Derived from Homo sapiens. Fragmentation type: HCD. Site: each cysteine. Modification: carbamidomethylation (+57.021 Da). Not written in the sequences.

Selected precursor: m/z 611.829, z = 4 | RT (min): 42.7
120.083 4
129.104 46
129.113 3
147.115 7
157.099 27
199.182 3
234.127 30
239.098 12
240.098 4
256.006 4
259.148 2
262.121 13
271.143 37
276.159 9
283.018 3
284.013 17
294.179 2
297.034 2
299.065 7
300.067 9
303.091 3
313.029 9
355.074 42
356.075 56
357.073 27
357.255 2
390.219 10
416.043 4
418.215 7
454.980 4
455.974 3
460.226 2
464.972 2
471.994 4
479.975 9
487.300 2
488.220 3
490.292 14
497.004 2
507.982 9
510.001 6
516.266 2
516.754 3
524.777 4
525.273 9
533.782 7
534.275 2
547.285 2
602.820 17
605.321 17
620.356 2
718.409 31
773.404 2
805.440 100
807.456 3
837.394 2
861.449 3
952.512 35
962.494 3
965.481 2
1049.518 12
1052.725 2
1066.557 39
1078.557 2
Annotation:
147.115	y1
276.159	y2
490.292	y4
605.321	y5
718.409	y6
805.440	y7
952.512	y8
1066.557	y9
533.782	y9^2
129.104	y1-H2O
1049.518	y9-NH3
524.777	y9-H2O^2
602.820	y11-H2O^2
525.273	b8-NH3^2
157.099	GV internal
234.127	NF-CO internal
262.121	NF internal
271.143	GVN internal
418.215	GVNF internal
120.083	Imm-F
Proposed peptide: (carb)-RFYKSLIDRGVNFSLDTIEK
Conf.: 0.90
Modifications: carbamylation on the N-terminus
Cleavages seen: 8 of 19
Taxon: Homo sapiens